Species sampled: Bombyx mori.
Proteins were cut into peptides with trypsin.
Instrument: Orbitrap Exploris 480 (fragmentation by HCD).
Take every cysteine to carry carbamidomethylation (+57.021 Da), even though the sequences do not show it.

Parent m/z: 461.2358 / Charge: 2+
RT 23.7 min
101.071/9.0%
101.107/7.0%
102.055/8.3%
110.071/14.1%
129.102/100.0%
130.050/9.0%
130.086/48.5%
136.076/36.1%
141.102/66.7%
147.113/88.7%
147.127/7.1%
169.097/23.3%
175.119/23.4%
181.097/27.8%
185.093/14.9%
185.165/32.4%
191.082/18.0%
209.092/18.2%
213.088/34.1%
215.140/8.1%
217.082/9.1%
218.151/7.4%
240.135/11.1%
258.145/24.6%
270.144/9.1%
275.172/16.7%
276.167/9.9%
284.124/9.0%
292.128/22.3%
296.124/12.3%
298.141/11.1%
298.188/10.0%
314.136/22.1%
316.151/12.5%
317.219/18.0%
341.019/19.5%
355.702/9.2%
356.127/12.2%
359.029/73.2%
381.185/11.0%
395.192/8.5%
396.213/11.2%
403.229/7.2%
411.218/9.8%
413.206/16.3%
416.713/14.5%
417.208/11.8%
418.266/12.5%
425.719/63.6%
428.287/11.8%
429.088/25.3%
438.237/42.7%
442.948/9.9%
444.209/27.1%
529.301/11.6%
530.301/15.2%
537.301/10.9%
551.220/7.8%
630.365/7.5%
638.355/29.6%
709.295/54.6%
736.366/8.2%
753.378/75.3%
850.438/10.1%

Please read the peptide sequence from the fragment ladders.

Precursor m/z 461.2358 at 2+ works out to 920.457 Da neutral mass.

y ions, from the C-terminus, starting at water plus a proton (19.018):
y1 147.113: +128.095 = K
y2 275.172: +128.059 = Q
y3 438.237: +163.065 = Y
y4 537.301: +99.064 = V
y5 638.355: +101.054 = T
y6 753.378: +115.023 = D
y7 850.438: +97.060 = P
Final y -> MH+: 71.03 = A

b series | from N-terminus | start H+ (1.007):
b2 169.097: +168.090 = a mass that would fit A + P
b3 284.124: +115.027 = D

The spectrum is assigned to APDTVYQK, calculated mass 920.460 Da.

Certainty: firm, 99%
Fragment matches: imm Q 101.071, imm K 101.107, y1-H2O 129.102, y1-NH3 130.086, imm Y 136.076, a2 141.102, y1 147.113, b2 169.097, internal PD-CO 185.093, internal PD 213.088, internal DT 217.082, y2-NH3 258.145, y2 275.172, b3 284.124, internal YQ 292.128, internal PDT-H2O 296.124, internal DTV-H2O 298.141, internal PDT 314.136, internal DTV 316.151, internal PDTV 413.206, y7-H2O²⁺ 416.713, y7-NH3²⁺ 417.208, y7²⁺ 425.719, y3 438.237, y4 537.301, y5 638.355, y6 753.378, y7 850.438